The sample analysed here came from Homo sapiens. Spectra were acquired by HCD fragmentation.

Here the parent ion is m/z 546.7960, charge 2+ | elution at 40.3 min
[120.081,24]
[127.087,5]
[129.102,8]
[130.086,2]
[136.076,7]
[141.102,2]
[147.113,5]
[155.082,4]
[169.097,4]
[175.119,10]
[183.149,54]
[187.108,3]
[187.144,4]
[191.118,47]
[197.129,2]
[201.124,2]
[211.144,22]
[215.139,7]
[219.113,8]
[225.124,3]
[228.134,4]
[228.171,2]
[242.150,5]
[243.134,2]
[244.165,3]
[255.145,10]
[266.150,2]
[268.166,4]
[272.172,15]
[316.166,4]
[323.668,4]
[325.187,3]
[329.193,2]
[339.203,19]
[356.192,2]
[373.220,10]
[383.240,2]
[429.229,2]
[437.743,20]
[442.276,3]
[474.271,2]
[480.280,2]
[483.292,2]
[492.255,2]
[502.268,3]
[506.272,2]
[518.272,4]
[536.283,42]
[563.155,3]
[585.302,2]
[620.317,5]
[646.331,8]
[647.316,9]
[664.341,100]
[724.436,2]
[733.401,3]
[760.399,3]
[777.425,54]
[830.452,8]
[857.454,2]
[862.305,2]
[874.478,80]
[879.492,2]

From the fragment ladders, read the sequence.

Given a precursor m/z of 546.7960 and a charge of 2+, the neutral mass equals 1091.577 Da.

From a start of water plus a proton (19.018), the y ions read from the C-terminal end:
y1 175.119: +156.101 = R
y2 272.172: +97.053 = P
y3 373.220: +101.048 = T
y4 536.283: +163.063 = Y
y5 664.341: +128.058 = Q
y6 777.425: +113.084 = L/I
y7 874.478: +97.053 = P
Going from the last y ion to the whole peptide (MH+): 218.11 = possibly A + F (order not shown)

b series | from N-terminus | start H+ (1.007):
b2 219.113: +218.106 = possibly A + F (order not shown)
b3 316.166: +97.053 = P

So far the sequence reads (218.106 Da)PLQYTPR, with masses in place of the unread parts. Each L may be isoleucine.

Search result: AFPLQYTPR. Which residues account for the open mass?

Gap 218.106 -> AF (218.106)
Whole peptide: calculated 1091.576 Da, measured 1091.577.

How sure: confident
Ion assignments: y5 664.341, y7 874.478, y6 777.425, int(PL-CO) 183.149, a2 191.118, y4 536.283, imm F 120.081, int(PL) 211.144, y7++ 437.743, int(PLQ) 339.203, y2 272.172, y2-NH3 255.145, y3 373.220, y1 175.119, y5-NH3 647.316, b2 219.113, y5-H2O 646.331, imm Y 136.076, int(LQ) 242.150, y5-H2O++ 323.668, y4-H2O 518.272, b3 316.166, y8-H2O++ 502.268, y6-NH3 760.399, y3-NH3 356.192, y7-NH3++ 429.229, y7-NH3 857.454